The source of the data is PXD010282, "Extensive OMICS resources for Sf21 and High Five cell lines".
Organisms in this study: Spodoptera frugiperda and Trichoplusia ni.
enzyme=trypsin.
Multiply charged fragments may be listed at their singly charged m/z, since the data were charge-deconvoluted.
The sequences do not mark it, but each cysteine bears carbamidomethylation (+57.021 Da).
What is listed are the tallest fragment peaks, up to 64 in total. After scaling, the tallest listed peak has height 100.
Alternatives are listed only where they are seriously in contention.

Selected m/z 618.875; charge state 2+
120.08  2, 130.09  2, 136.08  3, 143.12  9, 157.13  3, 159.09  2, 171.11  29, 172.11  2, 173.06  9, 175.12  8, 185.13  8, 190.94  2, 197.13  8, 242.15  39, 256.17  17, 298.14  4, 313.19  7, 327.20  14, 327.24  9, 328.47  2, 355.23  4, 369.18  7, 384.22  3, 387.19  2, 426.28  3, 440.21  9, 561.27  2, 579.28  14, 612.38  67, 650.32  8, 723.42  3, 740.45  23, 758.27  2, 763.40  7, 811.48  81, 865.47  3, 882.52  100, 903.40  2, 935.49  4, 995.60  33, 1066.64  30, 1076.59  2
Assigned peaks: 882.52 y(8), 811.48 y(7), 612.38 y(5), 242.15 b(3), 995.60 y(9), 1066.64 y(10), 171.11 b(2), 740.45 y(6), 256.17 AAL internal, 327.20 AALA internal, 143.12 a(2), 327.24 a(4), 185.13 AL internal, 175.12 y(1), 355.23 b(4), 157.13 AL-CO internal, 384.22 LAAQ internal, 426.28 b(5)
Putative peptide: VAALAAQPNILR - 0.99
Modifications: none | Elemental formula: C55H97N17O15 | Calculated mass: 1235.7350 Da | Matched intensity: 81% | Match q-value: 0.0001 | Protein match: Transcription elongation factor B polypeptide 3-like isoform X1 (LOC113496831, A0A7E5VUI4) | Residues: 796-807 | Organism: Trichoplusia ni | Observed mass: 1235.735 Da | Order not shown by the fragments: V1-A2, P8-L11